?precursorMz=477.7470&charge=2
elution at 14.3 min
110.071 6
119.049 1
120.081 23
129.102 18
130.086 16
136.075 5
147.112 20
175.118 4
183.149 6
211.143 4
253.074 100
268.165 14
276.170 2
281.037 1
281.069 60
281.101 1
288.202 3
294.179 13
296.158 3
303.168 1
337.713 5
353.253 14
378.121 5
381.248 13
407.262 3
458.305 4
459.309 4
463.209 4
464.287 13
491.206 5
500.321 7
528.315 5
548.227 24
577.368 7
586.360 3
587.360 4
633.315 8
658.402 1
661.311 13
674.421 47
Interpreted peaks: 147.112 (y1+) | 294.179 (y2+) | 407.262 (y3+) | 464.287 (y4+) | 577.368 (y5+) | 674.421 (y6+) | 337.713 (y6++) | 281.069 (b2+) | 378.121 (b3+) | 491.206 (b4+) | 548.227 (b5+) | 661.311 (b6+) | 129.102 (y1-H2O+) | 130.086 (y1-NH3+) | 276.170 (y2-H2O+) | 253.074 (a2+) | 463.209 (a4+) | 633.315 (a6+) | 183.149 (int(PL-CO)) | 211.143 (int(PL)) | 268.165 (int(PLG)) | 381.248 (int(PLGL)) | 528.315 (int(PLGLF)) | 110.071 (imm H) | 120.081 (imm F)
Hits:
  C(pyrocam)HPLGLFK (confidence 75%)
Neutral mass: 953.479 Da

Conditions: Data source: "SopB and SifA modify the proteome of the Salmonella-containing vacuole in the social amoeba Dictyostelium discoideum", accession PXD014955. Organisms in this study: Dictyostelium discoideum and Salmonella enterica subsp. enterica serovar Typhimurium str. 14028S. The sample: fraction: gel slice 1. Proteins were proteolysed with trypsin. These are HCD spectra acquired on Q Exactive.